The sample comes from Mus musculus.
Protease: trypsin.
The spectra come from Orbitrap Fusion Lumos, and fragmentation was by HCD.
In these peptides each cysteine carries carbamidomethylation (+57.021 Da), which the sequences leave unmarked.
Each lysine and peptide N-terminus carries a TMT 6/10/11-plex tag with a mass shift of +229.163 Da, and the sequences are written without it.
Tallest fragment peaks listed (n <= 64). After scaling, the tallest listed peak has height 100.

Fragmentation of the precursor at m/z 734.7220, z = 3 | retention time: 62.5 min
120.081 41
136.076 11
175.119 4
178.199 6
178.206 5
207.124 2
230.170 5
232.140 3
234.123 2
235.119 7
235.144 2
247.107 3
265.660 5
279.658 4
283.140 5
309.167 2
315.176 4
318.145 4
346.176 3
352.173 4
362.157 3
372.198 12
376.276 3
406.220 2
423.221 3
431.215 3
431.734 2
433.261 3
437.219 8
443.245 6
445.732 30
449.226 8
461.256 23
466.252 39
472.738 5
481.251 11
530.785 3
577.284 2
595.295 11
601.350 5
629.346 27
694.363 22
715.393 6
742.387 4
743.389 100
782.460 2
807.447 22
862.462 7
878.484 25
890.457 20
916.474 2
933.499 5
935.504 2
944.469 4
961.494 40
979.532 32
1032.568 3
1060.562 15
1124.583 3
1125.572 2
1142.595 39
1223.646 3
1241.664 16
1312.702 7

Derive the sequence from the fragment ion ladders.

Precursor: m/z 734.7220; charge: 3+; neutral mass: 2201.144 Da.

We read the y series from the C-terminus, starting from water plus a proton (19.018):
y1 175.119: +156.101 = R
y2 232.140: +57.021 = G
y4 466.252: +234.112 = possibly A + Y, or F + S, or H + P (order not shown)
y5 595.295: +129.043 = E
y6 694.363: +99.068 = V
y7 807.447: +113.084 = L/I
y8 878.484: +71.037 = A
y9 979.532: +101.048 = T
y10 1142.595: +163.063 = Y
y11 1241.664: +99.069 = V
y12 1312.702: +71.038 = A
The last y ion falls 889.45 short of MH+, which corresponds to a stretch that the mass alone does not identify

b series from the N-terminal end, starting value H+ (1.007):
b? 461.256: +460.249 = possibly A + C(+57.02), after taking off the terminal +229.16 (order not shown)
b? 629.346: +168.090 = possibly A + P (order not shown)
b? 743.389: +114.043 = N
b? 890.457: +147.068 = F
b? 961.494: +71.037 = A
b? 1060.562: +99.068 = V

That gives <gap 460.249><gap 168.090>NFAVYTALVE<gap 234.112>GR; these steps do not settle the rest. L is written for L/I.

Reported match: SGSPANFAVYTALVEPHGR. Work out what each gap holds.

[+229.1629]-SGS accounts for the 460.249 gap (calc. 460.248).
PA accounts for the 168.090 gap (calc. 168.090).
PH accounts for the 234.112 gap (calc. 234.112).
Calculated mass 2201.143 Da; observed 2201.144 Da.

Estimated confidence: high, 99%
Labelled peaks: 120.08 (immonium F); 136.08 (immonium Y); 175.12 (y1); 207.12 (internal-PH-CO); 230.17 (whole tag); 232.14 (y2); 235.12 (internal-PH); 283.14 (internal-PAN); 352.17 (y3-NH3); 433.26 (a3); 443.25 (b3-H2O); 449.23 (y4-NH3); 461.26 (b3); 466.25 (y4); 577.28 (y5-H2O); 595.30 (y5); 601.35 (a5); 629.35 (b5); 694.36 (y6); 715.39 (a6); 743.39 (b6); 807.45 (y7); 862.46 (a7); 878.48 (y8); 890.46 (b7); 933.50 (a8); 944.47 (b8-NH3); 961.49 (b8); 979.53 (y9); 1032.57 (a9); 1060.56 (b9); 1124.58 (y10-H2O); 1125.57 (y10-NH3); 1142.60 (y10); 1241.66 (y11); 1312.70 (y12)